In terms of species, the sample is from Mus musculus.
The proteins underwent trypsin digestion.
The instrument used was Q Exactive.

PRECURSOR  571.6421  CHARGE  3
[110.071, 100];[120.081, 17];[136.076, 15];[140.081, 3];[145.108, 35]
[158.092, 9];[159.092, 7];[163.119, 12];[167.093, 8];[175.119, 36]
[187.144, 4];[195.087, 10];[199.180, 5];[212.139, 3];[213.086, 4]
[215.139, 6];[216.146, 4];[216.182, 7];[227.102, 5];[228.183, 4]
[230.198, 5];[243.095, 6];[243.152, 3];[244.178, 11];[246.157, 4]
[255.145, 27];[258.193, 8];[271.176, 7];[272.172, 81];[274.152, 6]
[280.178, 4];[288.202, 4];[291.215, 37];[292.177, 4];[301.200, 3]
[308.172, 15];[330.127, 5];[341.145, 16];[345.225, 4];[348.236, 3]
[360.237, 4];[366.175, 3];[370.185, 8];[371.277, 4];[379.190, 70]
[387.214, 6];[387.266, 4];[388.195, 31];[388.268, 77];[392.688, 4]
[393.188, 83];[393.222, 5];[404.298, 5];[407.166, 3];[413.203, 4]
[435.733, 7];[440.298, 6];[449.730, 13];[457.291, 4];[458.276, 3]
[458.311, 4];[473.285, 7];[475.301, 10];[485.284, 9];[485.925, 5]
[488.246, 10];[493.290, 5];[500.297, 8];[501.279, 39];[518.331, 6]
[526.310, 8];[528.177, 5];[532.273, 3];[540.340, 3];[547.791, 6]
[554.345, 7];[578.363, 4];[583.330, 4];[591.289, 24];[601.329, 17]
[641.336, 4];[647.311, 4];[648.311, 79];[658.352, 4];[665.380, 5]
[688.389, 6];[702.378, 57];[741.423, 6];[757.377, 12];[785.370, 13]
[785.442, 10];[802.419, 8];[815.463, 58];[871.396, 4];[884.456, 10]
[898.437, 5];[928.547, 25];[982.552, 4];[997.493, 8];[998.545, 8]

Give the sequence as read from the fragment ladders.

The precursor, m/z 571.6421 with charge state 3+, has neutral mass 1711.904 Da.

y fragments, read from the C-terminus, starting with one water and one proton (19.018):
y1 175.119: +156.101 = R
y2 272.172: +97.053 = P
y4 488.246: +216.074 = tentatively D + T, or E + S, order unknown
y5 601.329: +113.083 = L/I
y6 702.378: +101.049 = T
y7 815.463: +113.085 = L/I
y8 928.547: +113.084 = L/I
From: last y ion; to: whole peptide (MH+); difference: 784.36 = an unassigned stretch

Starting from a proton (1.007), the b series reads from the N-terminus:
b1 308.172: +307.165 = Y with the terminal +144.10
b? 591.289: +283.117 = tentatively P + W, order unknown
b? 648.311: +57.022 = G
b? 785.370: +137.059 = H

The steps fix [+144.1021]-Y[283.117 Da]GHLLTL[216.074 Da]PR, where a mass stands for residues that they leave open. Any L could be I.

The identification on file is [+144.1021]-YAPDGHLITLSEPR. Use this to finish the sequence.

Gap 283.117 -> APD (283.117)
Gap 216.074 -> SE (216.075)
Calculated mass 1711.902 Da; observed 1711.904 Da.

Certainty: secure, 99%
Interpreted peaks: 110.071 Imm-H, 136.076 Imm-Y, 145.108 tag ion, 158.092 y1-NH3, 167.093 internal-GH-CO, 175.119 y1, 187.144 internal-IT-CO, 195.087 internal-GH, 213.086 internal-PD, 215.139 internal-IT, 227.102 internal-EP, 255.145 y2-NH3, 272.172 y2, 280.178 a1, 308.172 b1, 341.145 internal-APDG, 393.188 b6(2+), 407.166 internal-PDGH, 449.730 b7(2+), 488.246 y4, 547.791 b9-H2O(2+), 591.289 b4, 601.329 y5, 648.311 b5, 702.378 y6, 757.377 a6, 785.370 b6, 815.463 y7, 928.547 y8